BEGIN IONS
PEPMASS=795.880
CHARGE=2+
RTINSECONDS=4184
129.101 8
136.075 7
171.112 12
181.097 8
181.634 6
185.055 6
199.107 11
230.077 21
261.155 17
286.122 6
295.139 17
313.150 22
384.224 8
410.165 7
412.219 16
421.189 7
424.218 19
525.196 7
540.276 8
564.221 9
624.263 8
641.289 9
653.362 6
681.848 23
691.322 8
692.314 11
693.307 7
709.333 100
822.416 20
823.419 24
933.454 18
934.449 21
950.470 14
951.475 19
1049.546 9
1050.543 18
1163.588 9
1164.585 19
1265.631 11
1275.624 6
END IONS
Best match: DNPTNVQLPGMYNK
Chance of being right: 99%
Mods: none
Chemical formula: C68H107N19O23S
Theoretical neutral mass: 1589.7508 Da
Precursor neutral mass: 1589.745 Da
Peak identities: y1-18 129.101 | immonium Y 136.075 | internal PT-28 171.112 | internal PT-18 181.097 | internal PT 199.107 | b2 230.077 | y2 261.155 | internal PGM 286.122 | internal NPT-18 295.139 | internal NPT 313.150 | b4-18 410.165 | internal PTNV 412.219 | y3 424.218 | b5-17 525.196 | internal PTNVQ 540.276 | b6-17 624.263 | b6 641.289 | internal PTNVQL 653.362 | y6-17 692.314 | y6 709.333 | y7 822.416 | y8-17 933.454 | y8-17 M+1 934.449 | y8 950.470 | y9 1049.546 | y10 1163.588

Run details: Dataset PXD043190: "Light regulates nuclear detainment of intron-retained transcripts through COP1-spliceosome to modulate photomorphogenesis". Source organism: Arabidopsis thaliana. Experimental condition: genotype: DCS2 overexpression (YFP tag); treatment: immunoprecipitation bait DCS2 (YFP tag). Proteins were proteolysed with trypsin. The peptide ions were fragmented by HCD; the mass spectrometer was Orbitrap Fusion.